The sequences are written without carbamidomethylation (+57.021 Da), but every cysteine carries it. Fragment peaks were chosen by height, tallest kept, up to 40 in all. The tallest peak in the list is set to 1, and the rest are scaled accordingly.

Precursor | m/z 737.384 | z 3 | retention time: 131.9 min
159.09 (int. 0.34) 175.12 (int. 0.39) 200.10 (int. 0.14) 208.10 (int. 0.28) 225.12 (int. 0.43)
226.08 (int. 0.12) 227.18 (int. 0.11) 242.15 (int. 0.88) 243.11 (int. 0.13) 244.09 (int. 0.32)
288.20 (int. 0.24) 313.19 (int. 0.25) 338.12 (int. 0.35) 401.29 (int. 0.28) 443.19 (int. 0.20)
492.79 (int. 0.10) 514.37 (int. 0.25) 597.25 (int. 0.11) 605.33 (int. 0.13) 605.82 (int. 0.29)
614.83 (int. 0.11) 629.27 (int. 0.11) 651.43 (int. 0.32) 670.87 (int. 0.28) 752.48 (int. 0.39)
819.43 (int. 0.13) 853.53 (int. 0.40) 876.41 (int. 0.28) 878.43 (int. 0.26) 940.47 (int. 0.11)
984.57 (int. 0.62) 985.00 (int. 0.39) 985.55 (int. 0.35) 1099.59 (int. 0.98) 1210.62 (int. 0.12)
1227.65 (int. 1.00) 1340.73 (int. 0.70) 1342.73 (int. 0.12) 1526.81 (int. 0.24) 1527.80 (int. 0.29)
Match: LQAQN(+0.98)QWLQDMTTHLILR [tentative] / LQAQ(+0.98)NQWLQDMTTHLILR [speculative] / LQAQNQ(+0.98)WLQDMTTHLILR [speculative]
Too few site-determining ions to place the modification firmly.
Protein match: Interleukin-6 (IL6, P05231); Location: 179-196
Peak identities for the leading candidate: 175.12 (y1); 288.20 (y2); 401.29 (y3); 514.37 (y4); 651.43 (y5); 752.48 (y6); 853.53 (y7); 984.57 (y8); 492.79 (y8^2); 1099.59 (y9); 1227.65 (y10); 1340.73 (y11); 670.87 (y11^2); 1526.81 (y12); 985.00 (y16^2); 242.15 (b2); 313.19 (b3); 1210.62 (y10-17); 605.33 (y10-18^2); 605.82 (y10-17^2); 819.43 (y13-17^2); 940.47 (y15-18^2); 225.12 (b2-17); 200.10 (QA internal); 227.18 (LI internal); 244.09 (QN(+0.98) internal); 443.19 (QAQN(+0.98) internal); 159.09 (immonium W)

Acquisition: Taxon: Homo sapiens. Experimental condition: material: monocyte culture supernatant (secretome); method: SDS-PAGE in-gel digest, nanoLC-MS/MS Q Exactive HCD, label-free. Digest: trypsin. Ion dissociation was performed by HCD.